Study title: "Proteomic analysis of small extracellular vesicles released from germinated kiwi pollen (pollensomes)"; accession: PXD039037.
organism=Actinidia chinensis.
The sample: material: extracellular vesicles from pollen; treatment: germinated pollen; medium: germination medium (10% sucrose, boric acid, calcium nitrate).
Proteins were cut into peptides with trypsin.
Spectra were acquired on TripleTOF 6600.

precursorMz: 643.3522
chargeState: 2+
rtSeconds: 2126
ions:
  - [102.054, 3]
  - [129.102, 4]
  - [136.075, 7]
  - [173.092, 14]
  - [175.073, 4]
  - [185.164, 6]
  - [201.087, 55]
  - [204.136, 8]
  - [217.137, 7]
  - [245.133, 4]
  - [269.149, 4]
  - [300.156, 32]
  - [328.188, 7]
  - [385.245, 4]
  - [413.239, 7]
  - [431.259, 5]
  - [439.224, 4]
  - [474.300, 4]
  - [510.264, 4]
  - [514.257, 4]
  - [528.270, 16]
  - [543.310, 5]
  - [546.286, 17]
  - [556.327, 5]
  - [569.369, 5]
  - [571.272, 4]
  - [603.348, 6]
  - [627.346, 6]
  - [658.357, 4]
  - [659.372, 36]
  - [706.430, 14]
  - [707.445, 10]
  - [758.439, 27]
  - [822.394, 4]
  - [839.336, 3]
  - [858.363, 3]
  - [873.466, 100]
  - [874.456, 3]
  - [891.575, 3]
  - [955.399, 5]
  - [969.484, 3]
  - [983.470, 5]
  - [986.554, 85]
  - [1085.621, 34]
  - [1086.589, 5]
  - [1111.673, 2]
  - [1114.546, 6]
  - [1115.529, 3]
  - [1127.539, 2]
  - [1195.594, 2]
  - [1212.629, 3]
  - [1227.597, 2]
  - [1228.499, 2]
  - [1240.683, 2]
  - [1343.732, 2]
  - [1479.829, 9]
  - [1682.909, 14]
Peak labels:
mz,ion
873.466,y8
986.554,y9
201.087,b2
659.372,y6
1085.621,y10
300.156,b3
758.439,y7
546.286,y5
528.270,b5
173.092,a2
204.136,y2
328.188,int VLD
413.239,b4
627.346,b6
431.259,y4
543.310,y10(2+)
129.102,y1-H2O
385.245,a4
510.264,b5-H2O
102.054,immonium E
Top hit: AEVLDVLDQVGK
Est. probability: 99%
Mods: none
Molecular formula: C56H96N14O20
Precursor error: -2.1 ppm
Matched intensity: 73%